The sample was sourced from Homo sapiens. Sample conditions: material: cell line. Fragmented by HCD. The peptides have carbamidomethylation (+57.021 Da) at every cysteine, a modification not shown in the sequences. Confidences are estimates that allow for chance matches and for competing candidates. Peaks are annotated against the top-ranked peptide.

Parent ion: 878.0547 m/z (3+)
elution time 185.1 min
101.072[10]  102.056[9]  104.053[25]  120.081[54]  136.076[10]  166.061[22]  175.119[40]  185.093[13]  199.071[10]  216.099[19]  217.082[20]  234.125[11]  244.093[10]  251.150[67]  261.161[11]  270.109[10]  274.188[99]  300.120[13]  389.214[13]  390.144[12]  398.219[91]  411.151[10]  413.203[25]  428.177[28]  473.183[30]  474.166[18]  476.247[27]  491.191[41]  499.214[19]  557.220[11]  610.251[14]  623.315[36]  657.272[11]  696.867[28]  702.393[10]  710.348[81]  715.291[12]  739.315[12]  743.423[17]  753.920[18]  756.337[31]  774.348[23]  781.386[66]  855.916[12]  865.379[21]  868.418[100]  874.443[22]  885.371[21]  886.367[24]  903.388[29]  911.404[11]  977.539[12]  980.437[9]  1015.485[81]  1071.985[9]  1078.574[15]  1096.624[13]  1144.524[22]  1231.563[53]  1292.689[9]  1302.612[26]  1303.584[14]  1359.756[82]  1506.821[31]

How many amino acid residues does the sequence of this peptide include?
25 residues.

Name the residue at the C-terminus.
Arginine [R].

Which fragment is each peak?
175.119 -> y1, 274.188 -> y2, 389.214 -> y3, 476.247 -> y4, 623.315 -> y5, 710.348 -> y6, 781.386 -> y7, 868.418 -> y8, 1015.485 -> y9, 1144.524 -> y10, 1231.563 -> y11, 865.379 -> y16++, 390.144 -> b4, 491.191 -> b5, 774.348 -> b8, 903.388 -> b9, 473.183 -> b5-H2O, 474.166 -> b5-NH3, 657.272 -> b7-H2O, 756.337 -> b8-H2O, 885.371 -> b9-H2O, 886.367 -> b9-NH3, 185.093 -> int(PS), 199.071 -> int(SE-H2O), 216.099 -> int(NT), 217.082 -> int(SE), 244.093 -> int(DQ), 300.120 -> int(PSD), 413.203 -> int(PSVE), 428.177 -> int(PSDQ), 499.214 -> int(PSDQA), 101.072 -> imm. Q, 102.056 -> imm. E, 104.053 -> imm. M, 120.081 -> imm. F

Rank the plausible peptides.
1. SGMNTPSVEPSDQASEFSASFSDVR	0.99

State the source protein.
Lariat debranching enzyme (DBR1, Q9UK59), residues 445 to 469.

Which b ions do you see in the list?
b4, b5, b8 and b9.

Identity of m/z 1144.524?
The m/z 1144.524 peak is y10, meaning the last 10 residues (EFSASFSDVR), charge 1+.